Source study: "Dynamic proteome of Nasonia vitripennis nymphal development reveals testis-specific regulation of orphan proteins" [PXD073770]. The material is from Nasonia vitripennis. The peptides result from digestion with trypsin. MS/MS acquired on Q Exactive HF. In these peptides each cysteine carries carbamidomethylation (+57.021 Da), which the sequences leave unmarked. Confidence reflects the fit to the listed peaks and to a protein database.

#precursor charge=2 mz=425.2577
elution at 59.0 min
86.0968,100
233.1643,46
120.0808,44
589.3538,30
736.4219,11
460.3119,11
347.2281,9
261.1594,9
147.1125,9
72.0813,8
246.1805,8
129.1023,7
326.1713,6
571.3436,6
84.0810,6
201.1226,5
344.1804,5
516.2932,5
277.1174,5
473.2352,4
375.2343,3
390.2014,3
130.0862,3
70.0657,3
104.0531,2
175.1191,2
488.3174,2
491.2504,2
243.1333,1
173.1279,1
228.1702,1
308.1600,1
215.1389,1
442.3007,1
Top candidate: LFELTVK [99%]
Chemical formula: C41H68N8O11 | Monoisotopic mass: 848.5008 Da | Error: +0.1 ppm | Share of listed intensity explained: 94% | Bond coverage: 6 of 6 | Protein match: Uncharacterized protein (A0A7M7TCT7) | Organism: Nasonia vitripennis | Observed mass: 848.501 Da
Peak annotations:
y1: 147.1125
y2: 246.1805
y3: 347.2281
y4: 460.3119
y5: 589.3538
y6: 736.4219
b2: 261.1594
b3: 390.2014
y1-18: 129.1023
y1-17: 130.0862
y2-18: 228.1702
y4-18: 442.3007
y5-18: 571.3436
a2: 233.1643
internal TV-28: 173.1279
internal TV: 201.1226
internal LT: 215.1389
internal EL: 243.1333
internal FE: 277.1174
internal ELT-18: 326.1713
internal ELT: 344.1804
internal FELT: 491.2504
V immonium: 72.0813
K-17 immonium: 84.0810
L/I immonium: 86.0968
F immonium: 120.0808